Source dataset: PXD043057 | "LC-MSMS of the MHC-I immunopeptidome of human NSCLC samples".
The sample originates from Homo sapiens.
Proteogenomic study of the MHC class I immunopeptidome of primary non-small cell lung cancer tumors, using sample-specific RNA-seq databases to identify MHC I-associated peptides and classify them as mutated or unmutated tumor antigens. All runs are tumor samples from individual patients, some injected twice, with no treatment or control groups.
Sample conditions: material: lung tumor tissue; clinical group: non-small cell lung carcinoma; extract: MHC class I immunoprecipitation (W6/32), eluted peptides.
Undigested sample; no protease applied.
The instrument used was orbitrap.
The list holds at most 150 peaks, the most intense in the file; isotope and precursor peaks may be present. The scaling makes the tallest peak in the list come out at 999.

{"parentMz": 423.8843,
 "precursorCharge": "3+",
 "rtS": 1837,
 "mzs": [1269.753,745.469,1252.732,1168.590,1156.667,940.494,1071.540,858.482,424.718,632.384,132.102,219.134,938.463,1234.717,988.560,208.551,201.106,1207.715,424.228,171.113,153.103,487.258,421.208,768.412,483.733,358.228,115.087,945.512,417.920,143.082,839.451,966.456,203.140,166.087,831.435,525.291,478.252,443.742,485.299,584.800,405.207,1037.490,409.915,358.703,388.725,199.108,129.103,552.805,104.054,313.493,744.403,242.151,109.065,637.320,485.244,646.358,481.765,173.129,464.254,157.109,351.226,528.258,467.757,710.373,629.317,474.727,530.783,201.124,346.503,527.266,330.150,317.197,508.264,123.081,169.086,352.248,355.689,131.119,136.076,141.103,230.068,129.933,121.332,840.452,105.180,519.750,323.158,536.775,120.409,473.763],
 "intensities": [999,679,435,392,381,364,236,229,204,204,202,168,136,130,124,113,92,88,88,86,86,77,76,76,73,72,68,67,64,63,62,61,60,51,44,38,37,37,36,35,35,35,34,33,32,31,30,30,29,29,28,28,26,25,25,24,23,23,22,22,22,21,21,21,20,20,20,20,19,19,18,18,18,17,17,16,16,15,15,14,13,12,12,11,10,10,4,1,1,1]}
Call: TPMTAGSRQHAL (very strong, 99%)
Molecular formula: C52H88N18O17S | Calculated mass: 1268.6296 Da | Mass error: +1.2 ppm | Share of listed intensity explained: 22% | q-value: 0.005 | From protein: Collagen alpha-1(XII) chain (COL12A1, Q99715) | Taxon: Homo sapiens
Annotation: 104.054 -> M immonium; 132.102 -> y1; 171.113 -> a2; 199.108 -> b2; 203.140 -> y2; 330.150 -> b3; 527.266 -> y10-18(2+); 584.800 -> y11(2+); 768.412 -> y7; 839.451 -> y8; 840.452 -> y8+i; 940.494 -> y9; 1071.540 -> y10; 1168.590 -> y11